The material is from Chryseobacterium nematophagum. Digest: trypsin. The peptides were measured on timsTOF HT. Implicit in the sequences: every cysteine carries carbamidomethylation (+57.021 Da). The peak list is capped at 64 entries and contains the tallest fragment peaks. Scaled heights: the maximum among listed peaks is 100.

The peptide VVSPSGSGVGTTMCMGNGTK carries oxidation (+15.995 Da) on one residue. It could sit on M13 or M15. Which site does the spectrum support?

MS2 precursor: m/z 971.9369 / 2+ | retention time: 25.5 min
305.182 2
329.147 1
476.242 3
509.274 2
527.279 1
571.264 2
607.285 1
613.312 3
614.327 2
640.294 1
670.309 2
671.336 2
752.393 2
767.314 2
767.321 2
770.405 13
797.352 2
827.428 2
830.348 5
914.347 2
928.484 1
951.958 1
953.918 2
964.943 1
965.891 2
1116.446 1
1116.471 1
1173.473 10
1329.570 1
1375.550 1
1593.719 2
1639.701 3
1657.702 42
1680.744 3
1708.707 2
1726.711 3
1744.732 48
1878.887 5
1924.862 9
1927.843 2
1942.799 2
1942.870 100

There is a fit between y6 at 607.285 and y7 at 767.321 and M13, and none between y6 at 607.285 and y7 at 767.321 and M15. The modified site is M13, giving VVSPSGSGVGTTM(+15.99)CMGNGTK.

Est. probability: 0.99
Marked peaks:
m/z 305.182: y3
m/z 329.147: int. SPSG
m/z 476.242: y5
m/z 509.274: b6-H2O
m/z 527.279: b6
m/z 607.285: y6
m/z 671.336: b8
m/z 752.393: b9-H2O
m/z 767.321: y7
m/z 770.405: b9
m/z 827.428: b10
m/z 914.347: y8
m/z 928.484: b11
m/z 1116.446: y10
m/z 1173.473: y11
m/z 1329.570: y13
m/z 1639.701: y17-H2O
m/z 1657.702: y17
m/z 1680.744: y18-CH4SO
m/z 1726.711: y18-H2O
m/z 1744.732: y18
m/z 1942.870: prec